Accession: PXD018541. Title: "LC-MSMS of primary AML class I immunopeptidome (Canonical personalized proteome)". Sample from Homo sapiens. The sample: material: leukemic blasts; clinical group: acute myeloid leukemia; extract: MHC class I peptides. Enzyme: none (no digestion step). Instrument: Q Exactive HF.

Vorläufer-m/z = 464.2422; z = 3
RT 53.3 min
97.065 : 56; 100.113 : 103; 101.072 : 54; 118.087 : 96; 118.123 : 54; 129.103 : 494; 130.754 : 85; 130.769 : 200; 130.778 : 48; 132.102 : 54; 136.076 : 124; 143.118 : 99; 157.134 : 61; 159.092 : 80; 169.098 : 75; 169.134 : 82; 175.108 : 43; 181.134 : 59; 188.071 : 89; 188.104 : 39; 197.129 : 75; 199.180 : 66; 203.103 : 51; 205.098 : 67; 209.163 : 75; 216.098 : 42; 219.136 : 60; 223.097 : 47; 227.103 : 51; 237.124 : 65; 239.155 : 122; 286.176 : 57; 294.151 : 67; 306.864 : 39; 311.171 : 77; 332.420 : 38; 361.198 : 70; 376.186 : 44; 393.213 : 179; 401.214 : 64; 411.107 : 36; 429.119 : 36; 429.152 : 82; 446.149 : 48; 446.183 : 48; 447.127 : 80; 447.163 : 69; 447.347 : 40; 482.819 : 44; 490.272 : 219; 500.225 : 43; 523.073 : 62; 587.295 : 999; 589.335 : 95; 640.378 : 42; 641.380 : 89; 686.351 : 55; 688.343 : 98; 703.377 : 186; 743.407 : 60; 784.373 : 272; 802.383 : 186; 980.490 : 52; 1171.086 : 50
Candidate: KTYPVNTPERW (confidence 0.99)
Chemical formula: C64H95N17O18 | Matched intensity: 51% | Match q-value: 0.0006 | Residues whose order the peaks leave open: K1-Y3, P8-E9
Ions assigned:
- 205.098: y1
- 361.198: y2
- 587.295: y4
- 294.151: y4 2+
- 688.343: y5
- 802.383: y6
- 393.213: b3
- 490.272: b4
- 589.335: b5
- 703.377: b6
- 784.373: y6-H2O
- 980.490: y8-H2O
- 376.186: b3-NH3
- 188.104: b3-H2O 2+
- 237.124: b4-NH3 2+
- 686.351: b6-NH3
- 169.134: int PV-CO
- 197.129: int PV
- 216.098: int NT
- 227.103: int PE
- 311.171: int PVN
- 136.076: imm Y
- 159.092: imm W